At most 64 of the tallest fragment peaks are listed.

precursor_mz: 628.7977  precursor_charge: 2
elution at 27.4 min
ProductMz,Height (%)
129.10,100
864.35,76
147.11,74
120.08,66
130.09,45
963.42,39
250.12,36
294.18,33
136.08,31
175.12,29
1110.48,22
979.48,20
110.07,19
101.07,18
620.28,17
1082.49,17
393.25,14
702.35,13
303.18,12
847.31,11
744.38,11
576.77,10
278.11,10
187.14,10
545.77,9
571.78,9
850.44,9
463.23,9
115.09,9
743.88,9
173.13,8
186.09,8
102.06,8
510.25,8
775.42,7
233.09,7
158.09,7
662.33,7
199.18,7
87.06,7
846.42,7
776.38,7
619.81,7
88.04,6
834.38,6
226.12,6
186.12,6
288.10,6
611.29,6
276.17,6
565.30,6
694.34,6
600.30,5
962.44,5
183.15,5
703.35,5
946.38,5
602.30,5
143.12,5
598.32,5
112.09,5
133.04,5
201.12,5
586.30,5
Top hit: NYEERGDVFK
Confidence in the match: 0.98
Also possible: nothing close
PTMs: none
Chemical formula: C55H81N15O19
Backbone bonds with an ion: 7 of 9
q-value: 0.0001
Neutral mass: 1255.581 Da
Stretches of unproven order: E4-R5, G6-D7
Peaks accounted for: y1-H2O at 129.10 | b7 at 864.35 | y1 at 147.11 | immonium F at 120.08 | y1-NH3 at 130.09 | b8 at 963.42 | a2 at 250.12 | y2 at 294.18 | immonium Y at 136.08 | b9 at 1110.48 | y8 at 979.48 | p-NH3^2+ at 620.28 | a9 at 1082.49 | y3 at 393.25 | b7-NH3 at 847.31 | b2 at 278.11 | y9^2+ at 571.78 | y7 at 850.44 | immonium E at 102.06 | a1 at 87.06 | immonium D at 88.04 | y2-H2O at 276.17 | y5 at 565.30 | b8-NH3 at 946.38 | immonium R-NH3 at 112.09

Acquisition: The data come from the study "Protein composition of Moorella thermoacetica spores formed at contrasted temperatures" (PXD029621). The sample was sourced from Moorella thermoacetica ATCC 39073. Recorded for this sample: strain: ATCC 39073; material: spores; treatment: sporulation at 55 °C; medium: meat liver agar; extract: total spore protein extract. Digestion protease: trypsin. Fragmentation: HCD; instrument: Exactive Plus.